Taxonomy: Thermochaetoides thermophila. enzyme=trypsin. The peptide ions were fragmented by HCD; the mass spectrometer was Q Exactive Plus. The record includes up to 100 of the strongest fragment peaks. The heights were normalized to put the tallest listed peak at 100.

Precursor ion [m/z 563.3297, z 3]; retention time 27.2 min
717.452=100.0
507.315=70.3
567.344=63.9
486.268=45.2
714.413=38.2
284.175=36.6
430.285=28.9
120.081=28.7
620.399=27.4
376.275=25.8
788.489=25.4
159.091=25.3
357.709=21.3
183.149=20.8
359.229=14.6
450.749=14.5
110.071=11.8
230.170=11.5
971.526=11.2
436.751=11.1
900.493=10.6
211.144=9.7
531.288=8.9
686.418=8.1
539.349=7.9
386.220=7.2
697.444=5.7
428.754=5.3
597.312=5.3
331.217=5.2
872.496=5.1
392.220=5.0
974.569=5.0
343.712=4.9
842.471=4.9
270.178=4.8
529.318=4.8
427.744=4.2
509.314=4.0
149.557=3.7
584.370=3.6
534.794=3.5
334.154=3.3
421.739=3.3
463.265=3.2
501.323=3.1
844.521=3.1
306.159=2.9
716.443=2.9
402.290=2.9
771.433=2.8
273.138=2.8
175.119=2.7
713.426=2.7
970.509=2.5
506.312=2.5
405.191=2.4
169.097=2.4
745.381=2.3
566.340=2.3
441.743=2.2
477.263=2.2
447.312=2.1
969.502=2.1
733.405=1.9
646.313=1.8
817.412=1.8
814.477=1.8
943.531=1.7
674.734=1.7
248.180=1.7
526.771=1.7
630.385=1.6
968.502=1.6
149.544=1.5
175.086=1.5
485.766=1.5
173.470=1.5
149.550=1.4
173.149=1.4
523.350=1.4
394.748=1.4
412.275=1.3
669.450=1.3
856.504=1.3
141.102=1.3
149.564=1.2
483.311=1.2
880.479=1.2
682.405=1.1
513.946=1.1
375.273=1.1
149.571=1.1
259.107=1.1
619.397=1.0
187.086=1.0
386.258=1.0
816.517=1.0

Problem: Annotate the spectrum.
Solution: y1 = 376.275, y2 = 507.315, y3 = 620.399, y4 = 717.452, y4^2 = 359.229, y5 = 788.489, y5^2 = 394.748, y6 = 974.569, b1 = 331.217, b2 = 430.285, b3 = 567.344, b3^2 = 284.175, b4 = 714.413, b4^2 = 357.709, b5 = 900.493, b5^2 = 450.749, b6 = 971.526, b6^2 = 486.268, b7^2 = 534.794, b2-H2O = 412.275, b5-H2O^2 = 441.743, b6-H2O^2 = 477.263, a2 = 402.290, a3 = 539.349, a4 = 686.418, a5 = 872.496, a6 = 943.531, int(AP-CO) = 141.102, int(AP) = 169.097, int(PI-CO) = 183.149, int(PI) = 211.144, int(FW-CO) = 306.159, int(FW) = 334.154, int(FWA) = 405.191, imm(H) = 110.071, imm(F) = 120.081, imm(W) = 159.091, tag ion = 230.170

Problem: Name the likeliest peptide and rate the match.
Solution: [TMT6plex]-TVHFWAPIMK[TMT6plex]
Conf.: firm

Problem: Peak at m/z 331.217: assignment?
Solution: Assignment for m/z 331.217: b1, i.e. the first residue (T), charge 1+.

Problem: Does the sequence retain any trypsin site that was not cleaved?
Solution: Zero.

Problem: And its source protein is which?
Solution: Mitochondrial pyruvate carrier (CTHT_0014330, G0S1P4, Chaetomium thermophilum), residues 54 to 63.

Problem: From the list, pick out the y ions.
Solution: y1, y2, y3, y4, y5 and y6.